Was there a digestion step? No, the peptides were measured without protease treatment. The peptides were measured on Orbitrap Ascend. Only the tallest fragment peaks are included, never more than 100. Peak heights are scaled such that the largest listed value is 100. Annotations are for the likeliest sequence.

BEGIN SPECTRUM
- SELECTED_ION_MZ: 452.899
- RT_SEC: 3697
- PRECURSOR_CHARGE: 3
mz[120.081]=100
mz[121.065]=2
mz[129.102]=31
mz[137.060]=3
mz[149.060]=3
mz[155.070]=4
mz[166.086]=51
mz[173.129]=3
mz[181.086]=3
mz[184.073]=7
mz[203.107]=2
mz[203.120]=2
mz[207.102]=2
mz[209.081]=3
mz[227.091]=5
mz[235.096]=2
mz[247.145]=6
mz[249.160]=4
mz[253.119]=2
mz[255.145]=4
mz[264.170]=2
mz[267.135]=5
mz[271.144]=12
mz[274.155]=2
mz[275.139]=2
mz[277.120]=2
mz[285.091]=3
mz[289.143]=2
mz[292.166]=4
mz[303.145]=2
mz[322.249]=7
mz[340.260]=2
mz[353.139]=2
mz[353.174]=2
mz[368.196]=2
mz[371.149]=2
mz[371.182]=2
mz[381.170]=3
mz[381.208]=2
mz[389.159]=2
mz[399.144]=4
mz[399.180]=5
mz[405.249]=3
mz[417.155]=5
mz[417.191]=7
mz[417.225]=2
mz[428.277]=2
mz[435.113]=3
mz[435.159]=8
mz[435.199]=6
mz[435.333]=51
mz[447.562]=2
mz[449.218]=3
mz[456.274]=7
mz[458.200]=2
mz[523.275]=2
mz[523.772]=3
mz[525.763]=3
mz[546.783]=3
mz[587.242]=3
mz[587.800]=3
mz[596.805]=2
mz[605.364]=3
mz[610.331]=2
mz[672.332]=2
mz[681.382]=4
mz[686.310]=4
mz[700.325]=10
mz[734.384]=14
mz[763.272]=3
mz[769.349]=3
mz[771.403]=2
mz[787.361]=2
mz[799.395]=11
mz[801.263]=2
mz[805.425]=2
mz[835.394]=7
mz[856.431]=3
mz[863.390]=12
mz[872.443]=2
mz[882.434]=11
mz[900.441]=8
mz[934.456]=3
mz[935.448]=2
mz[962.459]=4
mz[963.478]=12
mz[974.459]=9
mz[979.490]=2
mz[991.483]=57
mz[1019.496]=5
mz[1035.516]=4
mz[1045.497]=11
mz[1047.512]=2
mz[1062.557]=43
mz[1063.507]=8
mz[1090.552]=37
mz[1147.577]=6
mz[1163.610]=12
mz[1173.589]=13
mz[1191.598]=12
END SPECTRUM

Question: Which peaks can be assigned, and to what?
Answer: {"120.081": "imm(F)", "166.086": "y1", "264.170": "a2", "267.135": "y2", "274.155": "b2-H2O", "275.139": "b2-NH3", "292.166": "b2", "405.249": "b3", "458.200": "internal-EDRG", "805.425": "b6", "974.459": "b8-NH3", "991.483": "b8", "1047.512": "y9-H2O", "1062.557": "a9", "1090.552": "b9", "1163.610": "a10", "1173.589": "b10-H2O", "1191.598": "b10"}

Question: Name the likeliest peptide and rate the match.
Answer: KYLEDRGEVTF - very high, 99%

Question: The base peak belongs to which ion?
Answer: You are looking at imm(F) at m/z 120.081, which corresponds to the immonium ion of phenylalanine.

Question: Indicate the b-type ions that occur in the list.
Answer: b2, b3, b6, b8, b9 and b10.

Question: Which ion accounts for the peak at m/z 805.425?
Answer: It is b6 at m/z 805.425: the first 6 residues (KYLEDR), charge 1+.